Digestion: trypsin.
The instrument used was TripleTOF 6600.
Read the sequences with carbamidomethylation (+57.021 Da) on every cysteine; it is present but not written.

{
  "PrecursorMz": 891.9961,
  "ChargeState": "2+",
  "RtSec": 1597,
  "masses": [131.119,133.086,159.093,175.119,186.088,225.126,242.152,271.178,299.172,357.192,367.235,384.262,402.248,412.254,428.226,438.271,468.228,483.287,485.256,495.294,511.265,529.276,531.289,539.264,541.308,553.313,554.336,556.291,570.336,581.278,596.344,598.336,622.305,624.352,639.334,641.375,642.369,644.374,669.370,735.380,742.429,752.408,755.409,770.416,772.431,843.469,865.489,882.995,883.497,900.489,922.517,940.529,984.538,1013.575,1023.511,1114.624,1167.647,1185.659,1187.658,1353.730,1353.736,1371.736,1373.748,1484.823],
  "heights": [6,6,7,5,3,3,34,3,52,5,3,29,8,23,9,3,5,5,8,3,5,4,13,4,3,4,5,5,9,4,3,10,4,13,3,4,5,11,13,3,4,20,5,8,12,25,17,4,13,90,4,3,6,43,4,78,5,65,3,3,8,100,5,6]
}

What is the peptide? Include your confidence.
LQGIWATIGAQIENLR (0.99)

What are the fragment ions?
{"y1": 175.12, "y3": 402.25, "y4": 531.29, "y5": 644.37, "y6": 772.43, "y7": 843.47, "y8": 900.49, "y9": 1013.58, "y10": 1114.62, "y11": 1185.66, "y12": 1371.74, "y13": 1484.82, "b2": 242.15, "b3": 299.17, "b4": 412.25, "b5": 598.34, "b6": 669.37, "b7": 770.42, "b8": 883.50, "b9": 940.53, "y6-NH3": 755.41, "y11-H2O": 1167.65, "y12-H2O": 1353.73, "b2-NH3": 225.13, "b7-H2O": 752.41, "b8-H2O": 865.49, "b9-H2O": 922.52, "a3": 271.18, "a4": 384.26, "a5": 570.34, "a6": 641.38, "a7": 742.43, "prec-H2O 2+": 883.00, "int(QG)": 186.09, "int(GIW)": 357.19, "int(GIWA)": 428.23, "imm(W)": 159.09}

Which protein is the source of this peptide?
Pesticidal crystal protein Cry6Aa (cry6Aa, Q45757), residues 328 to 343; it is shared, with other genes numbering 1.

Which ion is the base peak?
m/z 1371.736 is y12: the last 12 residues (WATIGAQIENLR), charge 1+.

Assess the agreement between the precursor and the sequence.
Computed m/z 891.9967, giving -0.7 ppm error.

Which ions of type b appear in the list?
b2, b3, b4, b5, b6, b7, b8 and b9.